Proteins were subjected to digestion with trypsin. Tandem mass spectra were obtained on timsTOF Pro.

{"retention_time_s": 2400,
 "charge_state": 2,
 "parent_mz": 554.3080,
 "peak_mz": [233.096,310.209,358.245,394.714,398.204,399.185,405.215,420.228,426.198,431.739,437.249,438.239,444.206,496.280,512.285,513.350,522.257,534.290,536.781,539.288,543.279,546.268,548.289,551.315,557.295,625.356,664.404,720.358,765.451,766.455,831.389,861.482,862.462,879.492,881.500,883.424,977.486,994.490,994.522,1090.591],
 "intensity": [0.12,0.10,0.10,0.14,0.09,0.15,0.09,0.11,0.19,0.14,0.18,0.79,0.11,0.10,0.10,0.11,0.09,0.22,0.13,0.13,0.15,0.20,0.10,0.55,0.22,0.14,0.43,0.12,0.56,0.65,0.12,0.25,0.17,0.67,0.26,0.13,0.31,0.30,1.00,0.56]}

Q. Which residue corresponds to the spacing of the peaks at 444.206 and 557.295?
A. The two peaks differ by 113.089; this matches leucine or isoleucine (L/I), residue mass 113.084.

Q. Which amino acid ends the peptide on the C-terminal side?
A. The residue is lysine (K).

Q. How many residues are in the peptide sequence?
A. The peptide has 9 residues.

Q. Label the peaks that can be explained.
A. y8 = 994.522 | y3 = 438.239 | y7 = 879.492 | y6 = 765.451 | y4 = 551.315 | y5 = 664.404 | y8-NH3 = 977.486 | y7-H2O = 861.482 | b5 = 557.295 | y4-NH3 = 534.290 | b4-H2O = 426.198 | y7-NH3 = 862.462 | y7-NH3++ = 431.739 | b5-H2O = 539.288 | b4 = 444.206 | y3-H2O = 420.228 | int(LYQ) = 405.215

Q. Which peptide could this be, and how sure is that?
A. LDNTLLYQK (confidence 99%)

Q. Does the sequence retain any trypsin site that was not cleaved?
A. No missed cleavages.

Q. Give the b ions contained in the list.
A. b4 and b5.

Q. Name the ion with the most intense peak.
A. m/z 994.522 is assigned as y8, that is, the last 8 residues (DNTLLYQK), charge 1+.

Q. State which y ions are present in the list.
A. y3, y4, y5, y6, y7 and y8.